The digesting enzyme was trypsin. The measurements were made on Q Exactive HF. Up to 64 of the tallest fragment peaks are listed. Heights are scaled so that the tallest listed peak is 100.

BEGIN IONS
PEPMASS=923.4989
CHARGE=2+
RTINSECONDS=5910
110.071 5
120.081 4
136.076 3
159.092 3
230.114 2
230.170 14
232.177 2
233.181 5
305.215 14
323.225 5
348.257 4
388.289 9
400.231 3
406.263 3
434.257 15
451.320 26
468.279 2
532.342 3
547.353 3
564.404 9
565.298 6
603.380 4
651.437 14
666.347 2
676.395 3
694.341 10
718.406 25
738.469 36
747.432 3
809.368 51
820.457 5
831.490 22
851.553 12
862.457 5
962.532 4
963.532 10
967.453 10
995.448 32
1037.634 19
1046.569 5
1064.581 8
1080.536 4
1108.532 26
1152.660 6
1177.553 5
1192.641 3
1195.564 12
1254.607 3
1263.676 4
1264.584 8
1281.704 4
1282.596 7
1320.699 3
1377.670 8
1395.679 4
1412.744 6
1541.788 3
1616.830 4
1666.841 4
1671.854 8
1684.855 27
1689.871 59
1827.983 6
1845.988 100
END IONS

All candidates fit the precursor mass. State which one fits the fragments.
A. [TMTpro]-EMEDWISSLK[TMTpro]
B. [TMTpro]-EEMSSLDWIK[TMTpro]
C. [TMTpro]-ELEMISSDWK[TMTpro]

A, sequence [TMTpro]-EMEDWISSLK[TMTpro]. Matched b and y ion counts: 18 for A, 8 for B and 5 for C.

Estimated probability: 99%
Peak labels: imm. W = 159.092 | whole tag = 305.215 | a1+ = 406.263 | b1+ = 434.257 | y1+ = 451.320 | y2+ = 564.404 | b2+ = 565.298 | y3+ = 651.437 | a3+ = 666.347 | b3+ = 694.341 | y4+ = 738.469 | b4+ = 809.368 | y5+ = 851.553 | a5+ = 967.453 | b5+ = 995.448 | y6+ = 1037.634 | a6+ = 1080.536 | b6+ = 1108.532 | y7+ = 1152.660 | b7-H2O+ = 1177.553 | b7+ = 1195.564 | a8+ = 1254.607 | b8-H2O+ = 1264.584 | y8+ = 1281.704 | b8+ = 1282.596 | b9-H2O+ = 1377.670 | b9+ = 1395.679 | y9+ = 1412.744 | parent+ = 1845.988